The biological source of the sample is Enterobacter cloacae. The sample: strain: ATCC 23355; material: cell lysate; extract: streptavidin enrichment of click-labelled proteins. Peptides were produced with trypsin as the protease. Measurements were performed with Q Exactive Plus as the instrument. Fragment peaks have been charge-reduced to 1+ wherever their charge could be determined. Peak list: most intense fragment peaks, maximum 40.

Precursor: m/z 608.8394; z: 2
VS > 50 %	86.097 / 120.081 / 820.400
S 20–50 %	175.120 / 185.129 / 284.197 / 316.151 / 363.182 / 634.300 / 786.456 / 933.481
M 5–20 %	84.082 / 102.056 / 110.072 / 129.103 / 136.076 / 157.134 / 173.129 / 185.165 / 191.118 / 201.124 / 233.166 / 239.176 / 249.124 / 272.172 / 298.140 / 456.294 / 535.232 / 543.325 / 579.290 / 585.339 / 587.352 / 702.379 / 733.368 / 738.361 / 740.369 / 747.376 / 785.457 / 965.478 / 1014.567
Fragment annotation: y1 +R (175.12); y3 +GM (363.18); y5 +GD (535.23); y6 +V (634.30); y7 +V (733.37); y8 +S (820.40); y9 +I (933.48); b2 +LA (185.13); b3 +V (284.20); a2 (157.13); internal IS-28 (173.13); internal IS (201.12); Imm-L/I (86.10)
Candidates:
1) LAVISVVGDGMR	99%
Mods: none | Elemental formula: C52H93N15O16S | Mass error: -0.2 ppm | Explained intensity: 51% | Backbone bonds with an ion: 8 of 11 | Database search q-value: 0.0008